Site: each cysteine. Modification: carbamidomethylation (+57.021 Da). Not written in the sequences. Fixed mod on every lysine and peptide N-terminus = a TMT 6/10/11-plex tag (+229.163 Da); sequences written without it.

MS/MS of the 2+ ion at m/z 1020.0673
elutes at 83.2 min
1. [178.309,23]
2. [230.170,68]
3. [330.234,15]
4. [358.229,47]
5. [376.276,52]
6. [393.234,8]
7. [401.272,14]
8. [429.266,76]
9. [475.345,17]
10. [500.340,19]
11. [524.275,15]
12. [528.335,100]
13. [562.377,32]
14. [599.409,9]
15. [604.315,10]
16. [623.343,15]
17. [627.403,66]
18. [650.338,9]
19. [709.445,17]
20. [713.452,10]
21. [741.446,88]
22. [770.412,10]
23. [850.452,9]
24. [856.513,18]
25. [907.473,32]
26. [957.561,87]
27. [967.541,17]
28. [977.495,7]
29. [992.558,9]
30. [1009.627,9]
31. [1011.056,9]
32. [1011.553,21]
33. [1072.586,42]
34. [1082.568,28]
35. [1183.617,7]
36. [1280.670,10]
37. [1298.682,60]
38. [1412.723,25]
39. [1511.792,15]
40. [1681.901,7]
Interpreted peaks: 376.276 = y1+ +K, 475.345 = y2+ +V, 562.377 = y3+ +S, 709.445 = y4+ +F, 856.513 = y5+ +F, 957.561 = y6+ +T, 1072.586 = y7+ +N[Deamidated], 1298.682 = y9+ +PE, 1412.723 = y10+ +N, 1511.792 = y11+ +V, 1681.901 = y13+ +AV, 358.229 = b1+ +Q, 429.266 = b2+ +A, 528.335 = b3+ +V, 627.403 = b4+ +V, 741.446 = b5+ +N, 967.541 = b7+ +PE, 1082.568 = b8+ +N[Deamidated], 1183.617 = b9+ +T, 1280.670 = y9-H2O+, 330.234 = a1+, 401.272 = a2+, 500.340 = a3+, 599.409 = a4+, 713.452 = a5+, 1011.056 = parent-H2O++, 1011.553 = parent-NH3++, 230.170 = tag ion
Peptide: QAVVNPEN[Deamidated]TFFSVK
Estimated confidence: 99%
PTMs: deamidation on N8; Mass error: +2.9 ppm; Backbone bonds with an ion: 12 of 13; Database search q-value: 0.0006; Neutral mass: 2038.120 Da; Order taken from the database: P6-E7

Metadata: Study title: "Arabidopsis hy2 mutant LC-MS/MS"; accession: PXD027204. Sample origin: Arabidopsis thaliana. Experimental condition: strain: Col-4; material: seedlings; genotype: wild type; medium: half-strength Murashige and Skoog, 1% sucrose, agar; fraction: 5. Protease used: trypsin. Fragmentation: HCD; instrument: Orbitrap Fusion Lumos.